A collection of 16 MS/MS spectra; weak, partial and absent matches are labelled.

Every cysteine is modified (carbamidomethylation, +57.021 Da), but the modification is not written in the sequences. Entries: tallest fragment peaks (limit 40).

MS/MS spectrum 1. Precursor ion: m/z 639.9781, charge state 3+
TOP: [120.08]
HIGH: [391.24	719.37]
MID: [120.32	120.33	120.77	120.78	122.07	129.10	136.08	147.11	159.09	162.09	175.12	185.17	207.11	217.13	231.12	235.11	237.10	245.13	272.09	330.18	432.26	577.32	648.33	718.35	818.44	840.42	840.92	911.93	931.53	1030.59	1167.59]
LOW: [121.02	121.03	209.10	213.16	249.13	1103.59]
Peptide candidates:
* FSDSSVQSDM(+15.99)KLWPFK (probable, 85%)
* another sequence or form (unlikely, 15%)
Elemental formula: C87H128N20O27S; Order taken from the database: F1-S2, D3-V6, S8-L12, P14-F15
What each peak is:
  120.08 immonium F
  391.24 y3
  207.11 a2
  129.10 y1-H2O
  147.11 y1
  648.33 y10^2+
  577.32 y4
  235.11 b2
  217.13 PF-CO internal
  1167.59 y9
  245.13 PF internal
  159.09 immonium W
  1103.59 y9-CH4SO

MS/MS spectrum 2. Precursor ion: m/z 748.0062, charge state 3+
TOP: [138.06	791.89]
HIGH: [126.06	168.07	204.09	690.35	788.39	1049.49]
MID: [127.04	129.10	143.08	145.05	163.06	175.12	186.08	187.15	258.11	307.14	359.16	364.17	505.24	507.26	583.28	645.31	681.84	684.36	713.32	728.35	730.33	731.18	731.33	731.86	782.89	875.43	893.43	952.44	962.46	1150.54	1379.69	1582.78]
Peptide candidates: no reliable match

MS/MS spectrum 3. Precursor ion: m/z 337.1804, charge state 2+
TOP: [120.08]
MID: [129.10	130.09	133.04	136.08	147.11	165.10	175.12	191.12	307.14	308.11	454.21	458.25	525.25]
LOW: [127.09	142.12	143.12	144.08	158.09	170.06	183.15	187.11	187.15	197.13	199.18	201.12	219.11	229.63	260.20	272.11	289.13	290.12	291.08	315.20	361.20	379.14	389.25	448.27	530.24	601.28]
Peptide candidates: unknown

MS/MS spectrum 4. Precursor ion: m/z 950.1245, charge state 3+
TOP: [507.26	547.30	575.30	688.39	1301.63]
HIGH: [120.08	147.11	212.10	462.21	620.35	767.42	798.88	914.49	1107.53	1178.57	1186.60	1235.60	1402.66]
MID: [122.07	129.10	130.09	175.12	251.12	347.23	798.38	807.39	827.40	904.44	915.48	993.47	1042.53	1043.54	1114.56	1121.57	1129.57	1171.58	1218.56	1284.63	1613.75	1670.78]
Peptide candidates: no reliable match

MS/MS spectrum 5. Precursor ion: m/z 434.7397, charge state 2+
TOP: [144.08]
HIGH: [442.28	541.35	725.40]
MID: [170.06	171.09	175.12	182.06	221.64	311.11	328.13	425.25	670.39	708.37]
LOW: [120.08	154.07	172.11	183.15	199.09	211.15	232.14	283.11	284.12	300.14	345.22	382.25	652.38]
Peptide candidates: unassigned

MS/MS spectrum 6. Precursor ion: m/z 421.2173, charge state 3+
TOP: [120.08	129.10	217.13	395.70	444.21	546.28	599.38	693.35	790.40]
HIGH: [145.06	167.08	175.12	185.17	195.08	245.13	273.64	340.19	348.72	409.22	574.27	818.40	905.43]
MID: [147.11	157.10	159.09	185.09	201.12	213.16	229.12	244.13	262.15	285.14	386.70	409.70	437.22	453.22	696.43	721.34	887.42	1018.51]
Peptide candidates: unassigned

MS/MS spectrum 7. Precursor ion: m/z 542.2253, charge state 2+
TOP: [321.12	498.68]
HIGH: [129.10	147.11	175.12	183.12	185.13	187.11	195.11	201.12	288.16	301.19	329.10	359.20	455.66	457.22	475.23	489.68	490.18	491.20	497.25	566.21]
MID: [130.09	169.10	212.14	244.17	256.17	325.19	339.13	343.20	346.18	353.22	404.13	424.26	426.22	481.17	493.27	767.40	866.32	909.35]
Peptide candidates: unknown

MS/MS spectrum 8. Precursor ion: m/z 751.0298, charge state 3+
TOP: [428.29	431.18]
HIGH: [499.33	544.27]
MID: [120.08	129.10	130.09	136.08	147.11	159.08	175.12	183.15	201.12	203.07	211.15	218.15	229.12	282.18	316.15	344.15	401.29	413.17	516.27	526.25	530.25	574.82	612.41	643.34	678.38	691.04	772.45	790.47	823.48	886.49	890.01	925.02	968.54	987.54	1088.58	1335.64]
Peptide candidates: no peptide assigned

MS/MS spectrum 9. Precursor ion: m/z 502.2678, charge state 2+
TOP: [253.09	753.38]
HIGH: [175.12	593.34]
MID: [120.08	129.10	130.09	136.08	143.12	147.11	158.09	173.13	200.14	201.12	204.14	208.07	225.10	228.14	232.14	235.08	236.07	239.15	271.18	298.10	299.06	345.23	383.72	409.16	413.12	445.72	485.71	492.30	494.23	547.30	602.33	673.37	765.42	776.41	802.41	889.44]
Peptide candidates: no confident match

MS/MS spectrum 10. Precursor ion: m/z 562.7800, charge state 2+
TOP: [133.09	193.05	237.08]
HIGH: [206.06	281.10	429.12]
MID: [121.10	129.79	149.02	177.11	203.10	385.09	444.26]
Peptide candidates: no peptide assigned

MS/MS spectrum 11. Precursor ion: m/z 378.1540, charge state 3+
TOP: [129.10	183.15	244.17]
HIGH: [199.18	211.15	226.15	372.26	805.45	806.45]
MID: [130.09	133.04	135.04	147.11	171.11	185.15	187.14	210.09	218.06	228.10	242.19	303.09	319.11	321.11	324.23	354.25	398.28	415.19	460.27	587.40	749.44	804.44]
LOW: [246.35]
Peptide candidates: no peptide assigned

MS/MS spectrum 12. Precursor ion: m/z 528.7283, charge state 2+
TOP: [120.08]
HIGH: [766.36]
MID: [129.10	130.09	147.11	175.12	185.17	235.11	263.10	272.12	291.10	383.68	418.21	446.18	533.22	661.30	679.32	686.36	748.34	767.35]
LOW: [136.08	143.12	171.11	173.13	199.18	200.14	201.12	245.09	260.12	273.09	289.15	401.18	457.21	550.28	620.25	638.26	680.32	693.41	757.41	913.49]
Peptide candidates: no peptide assigned

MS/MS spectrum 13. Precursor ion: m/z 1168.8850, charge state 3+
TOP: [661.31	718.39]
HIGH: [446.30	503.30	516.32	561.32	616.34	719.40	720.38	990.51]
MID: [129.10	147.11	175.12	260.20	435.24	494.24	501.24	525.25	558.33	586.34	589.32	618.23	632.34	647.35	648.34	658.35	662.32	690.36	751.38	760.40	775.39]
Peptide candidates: no peptide assigned

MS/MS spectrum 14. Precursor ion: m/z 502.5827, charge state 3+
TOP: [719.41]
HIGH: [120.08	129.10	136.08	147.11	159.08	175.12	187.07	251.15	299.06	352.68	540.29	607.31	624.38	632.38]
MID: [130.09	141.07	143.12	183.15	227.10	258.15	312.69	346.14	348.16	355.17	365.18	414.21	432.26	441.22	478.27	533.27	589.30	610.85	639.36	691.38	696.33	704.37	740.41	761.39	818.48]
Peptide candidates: not identified

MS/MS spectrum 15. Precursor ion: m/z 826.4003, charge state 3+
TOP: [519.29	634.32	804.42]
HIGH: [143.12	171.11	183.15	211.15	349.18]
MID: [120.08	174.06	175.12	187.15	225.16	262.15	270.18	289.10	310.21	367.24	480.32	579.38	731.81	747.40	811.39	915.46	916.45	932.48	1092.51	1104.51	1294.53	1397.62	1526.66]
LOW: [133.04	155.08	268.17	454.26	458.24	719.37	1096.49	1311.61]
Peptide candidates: unknown

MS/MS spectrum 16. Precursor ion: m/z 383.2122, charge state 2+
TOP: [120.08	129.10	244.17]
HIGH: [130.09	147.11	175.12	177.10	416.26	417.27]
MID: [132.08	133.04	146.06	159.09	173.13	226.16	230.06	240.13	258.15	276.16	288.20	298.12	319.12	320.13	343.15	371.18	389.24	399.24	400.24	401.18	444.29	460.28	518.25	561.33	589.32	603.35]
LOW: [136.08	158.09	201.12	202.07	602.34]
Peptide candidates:
* GFTALEK (probable, 95%)
Elemental formula: C35H56N8O11; Order taken from the database: G1-F2
What each peak is:
  120.08 immonium F
  129.10 y1-H2O
  177.10 a2
  147.11 y1
  130.09 y1-NH3
  561.33 y5
  258.15 y2-H2O
  460.28 y4
  276.16 y2
  389.24 y3

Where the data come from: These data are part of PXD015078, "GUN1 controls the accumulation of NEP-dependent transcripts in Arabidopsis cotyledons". Organism(s): Arabidopsis thaliana. Soluble protein extracts from 6-day-old seedlings grown on plates with or without the plastid translation inhibitor lincomycin were analysed by DDA proteomics to find chloroplast transit peptide fragments. Wild type and gun1 mutants were compared; the runs here are wild type (Col-0) only. Proteins were proteolysed with trypsin. MS instrument: Q Exactive.